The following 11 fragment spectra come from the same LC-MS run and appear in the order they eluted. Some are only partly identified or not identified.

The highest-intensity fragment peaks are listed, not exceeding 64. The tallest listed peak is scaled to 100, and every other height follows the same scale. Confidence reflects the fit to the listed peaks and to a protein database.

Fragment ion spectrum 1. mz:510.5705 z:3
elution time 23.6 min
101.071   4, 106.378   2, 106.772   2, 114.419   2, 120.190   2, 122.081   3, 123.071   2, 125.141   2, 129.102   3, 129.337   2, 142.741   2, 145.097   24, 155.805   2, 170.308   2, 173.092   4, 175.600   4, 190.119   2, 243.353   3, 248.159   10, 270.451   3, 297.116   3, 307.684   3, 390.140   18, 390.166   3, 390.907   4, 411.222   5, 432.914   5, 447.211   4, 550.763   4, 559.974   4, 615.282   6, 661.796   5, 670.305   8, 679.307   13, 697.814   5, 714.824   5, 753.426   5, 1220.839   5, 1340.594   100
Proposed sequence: TAQEGDHGSHVYTK
Certainty: 0.90
Close rivals: -
Mass error: -0.6 ppm; Matched intensity: 65%; Measured neutral mass: 1528.690 Da
Labelled peaks: {"immonium Q": 101.07, "y1-H2O": 129.10, "a2": 145.10, "b2": 173.09, "y2": 248.16, "y3": 411.22, "y10++": 550.76, "y11++": 615.28, "y12-H2O++": 670.31, "y12++": 679.31, "y13++": 714.82, "y12-NH3": 1340.59}

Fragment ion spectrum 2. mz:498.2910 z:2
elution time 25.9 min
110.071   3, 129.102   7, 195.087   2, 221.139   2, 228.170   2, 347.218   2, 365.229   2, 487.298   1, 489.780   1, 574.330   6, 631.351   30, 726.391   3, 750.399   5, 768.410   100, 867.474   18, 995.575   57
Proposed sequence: KVHGSLARAG
Certainty: 0.99
Close rivals: -
Mass error: +0.2 ppm; Matched intensity: 95%; Measured neutral mass: 994.567 Da
Labelled peaks: {"immonium H": 110.07, "internal HG": 195.09, "b2": 228.17, "b3-H2O": 347.22, "b3": 365.23, "y5": 487.30, "precursor-NH3++": 489.78, "y6": 574.33, "y7": 631.35, "y8-H2O": 750.40, "y8": 768.41, "y9": 867.47, "precursor": 995.58}

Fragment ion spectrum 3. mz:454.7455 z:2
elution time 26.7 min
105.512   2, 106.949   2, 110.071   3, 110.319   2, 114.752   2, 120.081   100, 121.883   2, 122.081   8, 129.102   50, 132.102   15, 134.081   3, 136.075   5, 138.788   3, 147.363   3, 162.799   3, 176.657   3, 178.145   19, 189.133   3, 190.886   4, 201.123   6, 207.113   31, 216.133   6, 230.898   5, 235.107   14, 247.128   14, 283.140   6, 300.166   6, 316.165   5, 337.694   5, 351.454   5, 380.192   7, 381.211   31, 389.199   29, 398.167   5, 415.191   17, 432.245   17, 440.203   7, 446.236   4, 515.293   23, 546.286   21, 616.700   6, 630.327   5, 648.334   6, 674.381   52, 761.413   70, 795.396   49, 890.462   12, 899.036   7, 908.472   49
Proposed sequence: FSKNGKDL
Certainty: 0.95
Close rivals: -
Mass error: +0.1 ppm; Matched intensity: 58%; Measured neutral mass: 907.476 Da
Labelled peaks: {"immonium F": 120.08, "y1": 132.10, "a2": 207.11, "internal SK": 216.13, "b2": 235.11, "y2": 247.13, "internal KNG": 300.17, "y6++": 337.69, "b7-H2O++": 380.19, "y7++": 381.21, "b7++": 389.20, "internal NGKD": 415.19, "y4": 432.25, "y5": 546.29, "y6": 674.38, "y7": 761.41}

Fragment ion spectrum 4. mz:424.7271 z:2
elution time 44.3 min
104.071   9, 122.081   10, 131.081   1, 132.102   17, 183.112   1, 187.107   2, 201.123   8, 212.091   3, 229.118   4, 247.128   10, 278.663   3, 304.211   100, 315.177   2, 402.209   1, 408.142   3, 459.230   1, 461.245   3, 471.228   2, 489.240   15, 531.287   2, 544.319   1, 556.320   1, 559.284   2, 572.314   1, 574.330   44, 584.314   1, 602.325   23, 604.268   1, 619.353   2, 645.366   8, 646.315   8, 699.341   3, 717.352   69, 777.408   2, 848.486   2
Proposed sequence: ASRSSLDL
Certainty: 0.95
Close rivals: -
Mass error: -0.4 ppm; Matched intensity: 57%; Measured neutral mass: 847.440 Da
Labelled peaks: {"a2": 131.08, "y1": 132.10, "internal SL-H2O": 183.11, "internal SL": 201.12, "y2-H2O": 229.12, "y2": 247.13, "b3": 315.18, "b4": 402.21, "a5": 461.25, "b5-H2O": 471.23, "b5": 489.24, "a6": 574.33, "b6-H2O": 584.31, "b6": 602.33, "b7-H2O": 699.34, "b7": 717.35, "y7": 777.41}

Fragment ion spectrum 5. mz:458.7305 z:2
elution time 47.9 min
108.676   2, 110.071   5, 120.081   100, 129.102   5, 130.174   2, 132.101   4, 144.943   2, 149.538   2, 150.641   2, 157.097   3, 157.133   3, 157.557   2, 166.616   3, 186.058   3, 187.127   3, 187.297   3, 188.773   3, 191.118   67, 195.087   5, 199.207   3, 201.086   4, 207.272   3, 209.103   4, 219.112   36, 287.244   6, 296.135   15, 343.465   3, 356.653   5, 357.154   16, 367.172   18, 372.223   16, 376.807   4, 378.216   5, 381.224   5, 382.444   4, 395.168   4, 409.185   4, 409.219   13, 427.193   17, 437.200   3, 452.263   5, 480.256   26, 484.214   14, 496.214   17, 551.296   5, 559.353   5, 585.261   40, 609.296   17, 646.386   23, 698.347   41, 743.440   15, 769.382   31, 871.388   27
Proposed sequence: FAITGHAEA
Certainty: 0.95
Close rivals: -
Mass error: +1.5 ppm; Matched intensity: 62%; Measured neutral mass: 915.446 Da
Labelled peaks: {"immonium H": 110.07, "immonium F": 120.08, "a2": 191.12, "internal GH": 195.09, "y2-H2O": 201.09, "internal HA": 209.10, "b2": 219.11, "internal TGH": 296.14, "internal TGHA": 367.17, "internal GHAE": 395.17, "y4-H2O": 409.19, "internal ITGH": 409.22, "y4": 427.19, "y5": 484.21, "y6": 585.26, "y7": 698.35, "y8": 769.38}

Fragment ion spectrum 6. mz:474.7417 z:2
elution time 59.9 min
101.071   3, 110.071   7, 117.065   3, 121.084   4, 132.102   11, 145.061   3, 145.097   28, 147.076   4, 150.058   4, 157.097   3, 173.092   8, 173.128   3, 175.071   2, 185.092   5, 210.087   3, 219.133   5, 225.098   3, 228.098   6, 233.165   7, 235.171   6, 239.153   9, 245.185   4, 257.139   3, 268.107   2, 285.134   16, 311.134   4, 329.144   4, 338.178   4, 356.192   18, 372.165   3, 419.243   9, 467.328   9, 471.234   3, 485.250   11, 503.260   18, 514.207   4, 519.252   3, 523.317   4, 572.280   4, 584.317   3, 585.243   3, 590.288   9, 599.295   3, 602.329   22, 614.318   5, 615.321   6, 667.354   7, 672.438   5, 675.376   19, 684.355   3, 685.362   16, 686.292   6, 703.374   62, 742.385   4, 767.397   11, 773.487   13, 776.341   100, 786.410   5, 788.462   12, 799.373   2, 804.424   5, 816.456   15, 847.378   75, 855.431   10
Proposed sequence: GSTTVFHSL
Certainty: 0.99
Close rivals: -
Mass error: -2.5 ppm; Matched intensity: 32%; Measured neutral mass: 947.469 Da
Labelled peaks: {"immonium H": 110.07, "a2": 117.07, "y1": 132.10, "b2": 145.06, "y2": 219.13, "b3-H2O": 228.10, "b4-H2O": 329.14, "y3-H2O": 338.18, "y3": 356.19, "internal FHS": 372.17, "internal VFHS": 471.23, "y4-H2O": 485.25, "y4": 503.26, "y5-H2O": 584.32, "y5": 602.33, "y6-H2O": 685.36, "y6": 703.37, "y7-H2O": 786.41, "b8-H2O": 799.37, "y7": 804.42}

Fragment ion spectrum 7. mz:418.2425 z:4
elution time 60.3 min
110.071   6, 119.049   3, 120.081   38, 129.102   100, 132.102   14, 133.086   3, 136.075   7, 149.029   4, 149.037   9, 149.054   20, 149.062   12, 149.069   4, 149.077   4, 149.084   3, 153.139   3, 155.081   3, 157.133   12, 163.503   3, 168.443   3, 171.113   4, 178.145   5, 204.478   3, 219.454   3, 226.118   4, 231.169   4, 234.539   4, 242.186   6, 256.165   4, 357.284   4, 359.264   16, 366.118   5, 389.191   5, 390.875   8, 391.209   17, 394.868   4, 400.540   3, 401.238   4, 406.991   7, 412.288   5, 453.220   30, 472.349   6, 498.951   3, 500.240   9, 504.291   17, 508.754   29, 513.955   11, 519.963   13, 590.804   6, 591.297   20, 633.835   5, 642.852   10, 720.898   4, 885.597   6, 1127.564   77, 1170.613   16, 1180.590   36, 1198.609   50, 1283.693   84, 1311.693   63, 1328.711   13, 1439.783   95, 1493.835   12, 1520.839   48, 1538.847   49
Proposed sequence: (-17.03)-QARNFERNKAIKVI
Certainty: 0.95
Close rivals: -
Mass error: -0.9 ppm; Matched intensity: 63%; Measured neutral mass: 1668.941 Da
Labelled peaks: {"immonium F": 120.08, "y1": 132.10, "a2": 155.08, "y2": 231.17, "internal IK": 242.19, "y3": 359.26, "internal AIKV": 412.29, "b4": 453.22, "y4": 472.35, "b8++": 500.24, "b10-H2O++": 590.80, "b10-NH3++": 591.30, "b9": 1127.56, "a10": 1170.61, "b10-H2O": 1180.59, "b10": 1198.61, "a11": 1283.69, "b11": 1311.69, "b12": 1439.78, "b13-H2O": 1520.84, "b13": 1538.85}

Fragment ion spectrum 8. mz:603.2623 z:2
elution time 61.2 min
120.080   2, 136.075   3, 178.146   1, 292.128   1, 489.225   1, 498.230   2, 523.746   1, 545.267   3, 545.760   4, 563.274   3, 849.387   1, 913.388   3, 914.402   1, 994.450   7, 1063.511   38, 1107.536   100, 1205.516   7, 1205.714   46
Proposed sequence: no reliable match
Measured neutral mass: 1204.510 Da

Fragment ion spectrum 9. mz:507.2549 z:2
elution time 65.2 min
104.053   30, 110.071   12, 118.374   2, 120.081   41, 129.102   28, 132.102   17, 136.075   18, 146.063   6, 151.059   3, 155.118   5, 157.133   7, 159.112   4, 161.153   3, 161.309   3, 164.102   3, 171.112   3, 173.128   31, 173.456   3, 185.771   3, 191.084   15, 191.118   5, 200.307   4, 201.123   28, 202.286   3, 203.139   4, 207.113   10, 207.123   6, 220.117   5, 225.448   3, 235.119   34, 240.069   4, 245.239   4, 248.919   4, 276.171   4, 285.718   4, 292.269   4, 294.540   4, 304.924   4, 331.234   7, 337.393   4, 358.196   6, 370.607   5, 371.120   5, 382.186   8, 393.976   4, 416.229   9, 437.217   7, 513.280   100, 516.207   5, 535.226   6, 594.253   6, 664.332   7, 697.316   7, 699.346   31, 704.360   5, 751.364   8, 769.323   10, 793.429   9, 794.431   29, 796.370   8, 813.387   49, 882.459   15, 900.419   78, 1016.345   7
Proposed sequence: LSNGEPHFL
Certainty: 0.95
Close rivals: -
Mass error: -2.5 ppm; Matched intensity: 56%; Measured neutral mass: 1012.495 Da
Labelled peaks: {"immonium H": 110.07, "immonium F": 120.08, "y1": 132.10, "a2": 173.13, "b2": 201.12, "internal PH-CO": 207.12, "internal PH": 235.12, "internal PHF": 382.19, "y3": 416.23, "y4": 513.28, "y6": 699.35, "y7": 813.39, "y8": 900.42}

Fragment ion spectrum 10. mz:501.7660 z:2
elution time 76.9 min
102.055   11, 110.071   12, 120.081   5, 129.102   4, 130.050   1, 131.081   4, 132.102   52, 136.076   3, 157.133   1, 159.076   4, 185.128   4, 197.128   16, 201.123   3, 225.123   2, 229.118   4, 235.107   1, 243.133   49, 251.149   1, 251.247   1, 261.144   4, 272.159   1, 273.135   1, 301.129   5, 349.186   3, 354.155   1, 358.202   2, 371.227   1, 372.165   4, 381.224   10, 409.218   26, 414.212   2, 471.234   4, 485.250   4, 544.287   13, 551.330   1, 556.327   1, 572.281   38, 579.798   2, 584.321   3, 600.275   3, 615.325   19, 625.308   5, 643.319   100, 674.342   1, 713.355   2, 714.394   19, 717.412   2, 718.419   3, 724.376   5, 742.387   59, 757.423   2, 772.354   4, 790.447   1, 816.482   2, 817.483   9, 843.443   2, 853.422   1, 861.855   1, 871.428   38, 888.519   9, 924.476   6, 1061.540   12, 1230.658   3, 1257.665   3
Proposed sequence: SALHYAVEL
Certainty: 0.98
Close rivals: -
Mass error: -0.7 ppm; Matched intensity: 83%; Measured neutral mass: 1001.517 Da
Labelled peaks: {"immonium E": 102.06, "immonium H": 110.07, "a2": 131.08, "y1": 132.10, "immonium Y": 136.08, "internal AL-CO": 157.13, "b2": 159.08, "internal AL": 185.13, "internal VE-CO": 201.12, "internal VE": 229.12, "internal YA": 235.11, "y2-H2O": 243.13, "internal LH": 251.15, "y2": 261.14, "b3": 272.16, "internal HY-CO": 273.14, "internal HY": 301.13, "internal HYA": 372.17, "a4": 381.22, "b4": 409.22, "internal LHY": 414.21, "internal HYAV": 471.23, "internal ALHY": 485.25, "a5": 544.29, "b5": 572.28, "a6": 615.33, "b6-H2O": 625.31, "b6": 643.32, "y6-H2O": 713.36, "a7": 714.39, "b7-H2O": 724.38, "b7": 742.39, "b8-H2O": 853.42, "b8": 871.43}

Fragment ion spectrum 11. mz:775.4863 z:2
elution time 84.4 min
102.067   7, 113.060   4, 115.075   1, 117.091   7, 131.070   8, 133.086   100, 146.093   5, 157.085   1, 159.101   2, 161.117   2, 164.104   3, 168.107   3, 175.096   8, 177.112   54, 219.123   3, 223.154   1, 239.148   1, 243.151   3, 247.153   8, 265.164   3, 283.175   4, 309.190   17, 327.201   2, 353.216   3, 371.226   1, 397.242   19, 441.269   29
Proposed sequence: unidentified
Measured neutral mass: 1548.958 Da

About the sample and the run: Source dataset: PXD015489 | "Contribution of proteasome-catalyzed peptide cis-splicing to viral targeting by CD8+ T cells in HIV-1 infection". Biological source: Homo sapiens. The study asks whether proteasome-catalyzed peptide cis-splicing generates HLA class I-bound HIV-1 epitopes on infected cells. HLA-I peptides were immunoprecipitated from HIV-1-infected and uninfected human cell lines (C8166 T cells and CD4.221 single HLA allele transfectants) and sequenced de novo by LC-MS/MS to find spliced viral peptides. Experimental condition: strain: CD4.221 HLA-C*03:03 transfectant; material: B cell line cells; treatment: HIV-1 NL4-3 infection; extract: HLA class I-bound peptides (W6/32 immunoprecipitation). The experiment did not involve protease digestion of the sample. Acquisition was done on Orbitrap Fusion Lumos.